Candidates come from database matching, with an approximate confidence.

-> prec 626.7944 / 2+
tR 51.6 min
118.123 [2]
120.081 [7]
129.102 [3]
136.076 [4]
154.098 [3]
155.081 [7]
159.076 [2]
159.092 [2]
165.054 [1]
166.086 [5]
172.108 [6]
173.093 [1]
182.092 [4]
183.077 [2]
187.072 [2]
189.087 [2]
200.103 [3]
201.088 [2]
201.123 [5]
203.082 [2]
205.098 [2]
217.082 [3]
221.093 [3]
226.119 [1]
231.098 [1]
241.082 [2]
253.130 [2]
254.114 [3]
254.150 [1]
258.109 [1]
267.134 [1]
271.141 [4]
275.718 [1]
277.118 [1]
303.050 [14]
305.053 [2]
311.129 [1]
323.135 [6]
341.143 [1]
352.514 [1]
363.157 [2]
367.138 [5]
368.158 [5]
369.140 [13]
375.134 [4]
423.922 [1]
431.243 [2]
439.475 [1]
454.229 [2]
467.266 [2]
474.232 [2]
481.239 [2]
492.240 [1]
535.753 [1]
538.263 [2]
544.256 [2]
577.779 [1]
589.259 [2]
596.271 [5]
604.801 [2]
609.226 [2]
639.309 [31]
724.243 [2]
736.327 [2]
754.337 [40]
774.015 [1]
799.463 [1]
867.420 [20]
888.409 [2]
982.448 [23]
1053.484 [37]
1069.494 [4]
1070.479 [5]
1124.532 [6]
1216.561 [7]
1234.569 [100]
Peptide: QAADIDTRSEF, 0.99
PTMs: none
Chemical formula: C52H81N15O21
Precursor error: +0.9 ppm
Intensity explained: 53%
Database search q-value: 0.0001
Precursor neutral mass: 1251.574 Da
Stretches of unproven order: R8-E10
Marked peaks:
754.337	y(6)
1053.484	y(9)
639.309	y(5)
982.448	y(8)
867.420	y(7)
369.140	b(4)-17
120.081	immonium F
172.108	a(2)
1124.532	y(10)
368.158	b(4)-18
166.086	y(1)
596.271	b(6)-18
1070.479	b(10)-17
1069.494	b(10)-18
182.092	b(2)-18
271.141	b(3)
254.114	b(3)-17
200.103	b(2)
217.082	int(DT)
187.072	int(AD)
159.076	int(AD-28)
544.256	b(10)(2+)
538.263	y(4)
253.130	b(3)-18
183.077	b(2)-17
474.232	int(TRSE)
736.327	y(6)-18
189.087	int(DT-28)
481.239	b(5)-18
277.118	y(2)-18
258.109	int(AAD)

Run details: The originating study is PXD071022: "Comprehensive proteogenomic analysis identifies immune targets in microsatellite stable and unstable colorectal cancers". Taxonomy: Homo sapiens. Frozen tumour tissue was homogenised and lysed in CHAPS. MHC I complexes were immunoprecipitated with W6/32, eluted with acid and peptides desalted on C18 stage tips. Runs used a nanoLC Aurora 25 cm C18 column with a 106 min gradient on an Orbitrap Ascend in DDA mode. Experimental condition: material: primary tumor tissue (sigmoid colon); clinical group: colon adenocarcinoma; extract: HLA class I peptides (W6/32 immunoprecipitation). The spectra come from peptides that were not subjected to protease digestion. Instrument of acquisition: Orbitrap Ascend.